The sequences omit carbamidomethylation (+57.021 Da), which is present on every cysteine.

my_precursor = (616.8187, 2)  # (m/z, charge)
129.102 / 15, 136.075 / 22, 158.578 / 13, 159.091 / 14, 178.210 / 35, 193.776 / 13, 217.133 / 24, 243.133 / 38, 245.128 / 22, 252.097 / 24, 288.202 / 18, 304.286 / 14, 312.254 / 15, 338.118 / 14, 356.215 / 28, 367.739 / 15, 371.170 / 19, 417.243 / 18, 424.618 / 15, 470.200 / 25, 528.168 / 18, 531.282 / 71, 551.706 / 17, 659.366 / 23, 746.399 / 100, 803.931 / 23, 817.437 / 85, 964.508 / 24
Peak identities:
- 288.202: y2 +LR
- 417.243: y3 +E
- 659.366: y5 +EI
- 746.399: y6 +S
- 817.437: y7 +A
- 964.508: y8 +F
- 531.282: y9(2+) +P
- 252.097: b3-NH3
- 470.200: b5-NH3
- 217.133: int(PF-CO)
- 243.133: int(EI)
- 245.128: int(PF)
- 356.215: int(IEL)
Putative peptide: NGPFASEIELR (near certain)
Elemental formula: C54H85N15O18 | Calculated monoisotopic mass: 1231.6197 Da | Mass error: +2.6 ppm | Bond coverage: 7 of 10 | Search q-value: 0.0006 | From protein: CBS domain protein (MSMEG_4495, A0R0S9) | Protein positions: 159-169 | Residues the ladder does not order: N1-G2, E7-I8, L10-R11

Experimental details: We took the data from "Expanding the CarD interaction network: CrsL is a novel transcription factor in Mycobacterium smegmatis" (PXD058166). Organism: Mycolicibacterium smegmatis. Sample conditions: material: cells; genotype: CarD-FLAG; treatment: anhydrotetracycline induction; dose: 1 ng/mL anhydrotetracycline; time: stationary phase (24 h); medium: Middlebrook 7H9 with 0.2% glycerol and 0.05% Tween 80; extract: anti-FLAG immunoprecipitation eluate. Proteolysis was carried out with trypsin. Instrument: Orbitrap Fusion Lumos; fragmentation: HCD.